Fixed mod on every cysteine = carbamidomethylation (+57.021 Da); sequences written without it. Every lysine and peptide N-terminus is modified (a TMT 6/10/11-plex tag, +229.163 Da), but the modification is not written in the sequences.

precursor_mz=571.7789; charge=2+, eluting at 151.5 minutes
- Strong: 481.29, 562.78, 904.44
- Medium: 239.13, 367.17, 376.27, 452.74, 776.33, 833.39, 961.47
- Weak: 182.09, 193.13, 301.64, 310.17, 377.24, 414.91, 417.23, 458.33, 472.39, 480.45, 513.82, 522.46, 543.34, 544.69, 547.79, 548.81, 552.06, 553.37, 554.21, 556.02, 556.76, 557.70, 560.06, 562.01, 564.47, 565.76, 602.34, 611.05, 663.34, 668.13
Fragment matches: 182.09 -> y1 +Y, 239.13 -> y2 +G, 310.17 -> y3 +A, 367.17 -> y4 +G, 663.34 -> b3 +ICC, 776.33 -> b4 +I, 833.39 -> b5 +G, 904.44 -> b6 +A, 961.47 -> b7 +G, 562.78 -> prec-H2O^2
Ranking:
- ICCIGAGY [0.99]
Calculated monoisotopic mass: 1141.5463 Da | Intensity explained: 53% | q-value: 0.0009 | Neutral mass: 1141.543 Da | Termini: one end was not made by the enzyme | Residues the ladder does not order: I1-C3

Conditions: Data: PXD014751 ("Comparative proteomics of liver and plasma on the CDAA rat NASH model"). Sample origin: Rattus norvegicus. The sample: strain: Han Wistar (RjHan:WI); time: 12 weeks on diet; diet: CDAA and CSAA animals mixed in one TMT plex. Digest: trypsin. Fragment spectra were generated by CID and measured on Orbitrap Fusion Lumos. Low-resolution MS/MS; allow 0.5 m/z on fragment masses.